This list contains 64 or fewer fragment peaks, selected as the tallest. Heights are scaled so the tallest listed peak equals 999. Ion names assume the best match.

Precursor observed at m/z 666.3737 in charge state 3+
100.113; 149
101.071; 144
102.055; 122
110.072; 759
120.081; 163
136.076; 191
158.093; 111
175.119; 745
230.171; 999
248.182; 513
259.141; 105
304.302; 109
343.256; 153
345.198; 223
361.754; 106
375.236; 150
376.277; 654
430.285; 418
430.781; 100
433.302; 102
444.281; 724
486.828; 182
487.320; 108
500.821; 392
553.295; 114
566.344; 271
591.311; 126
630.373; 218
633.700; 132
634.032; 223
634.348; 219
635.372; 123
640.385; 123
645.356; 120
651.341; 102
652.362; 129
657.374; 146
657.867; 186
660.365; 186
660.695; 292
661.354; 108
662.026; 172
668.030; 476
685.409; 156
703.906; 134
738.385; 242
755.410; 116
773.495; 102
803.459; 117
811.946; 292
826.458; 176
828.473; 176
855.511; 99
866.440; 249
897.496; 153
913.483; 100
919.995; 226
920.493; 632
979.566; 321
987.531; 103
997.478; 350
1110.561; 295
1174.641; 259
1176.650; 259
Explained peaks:
imm Q	101.071
imm E	102.055
imm H	110.072
imm F	120.081
imm Y	136.076
y1-NH3	158.093
y1	175.119
tag ion	230.171
y2-NH3	259.141
y3	375.236
b3²⁺	444.281
b4²⁺	500.821
b5²⁺	566.344
y5	591.311
b6²⁺	630.373
parent-H2O³⁺	660.365
parent-NH3³⁺	660.695
b7²⁺	703.906
y6	738.385
b9²⁺	811.946
y7	866.440
y8	997.478
y9	1110.561
Top hit: (tmt)-K(tmt)YHLMQFSEVTR
How sure: 0.99
Modified residues: a TMT 6/10/11-plex tag on the N-terminus and a TMT 6/10/11-plex tag on K1 | Theoretical neutral mass: 1996.0970 Da | Precursor error: +1.1 ppm | Intensity explained: 47% | Cleavages seen: 7 of 11 | Measured neutral mass: 1996.099 Da | Order not shown by the fragments: K1-H3, S8-E9, V10-T11

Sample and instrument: Sampled organism(s): Rattus norvegicus. Sample details: material: adenohypophysis; multiplexed conditions: negative control and GnRH (gonadorelin) treated. Cleaved with trypsin. Run on Q Exactive HF, fragmented with HCD.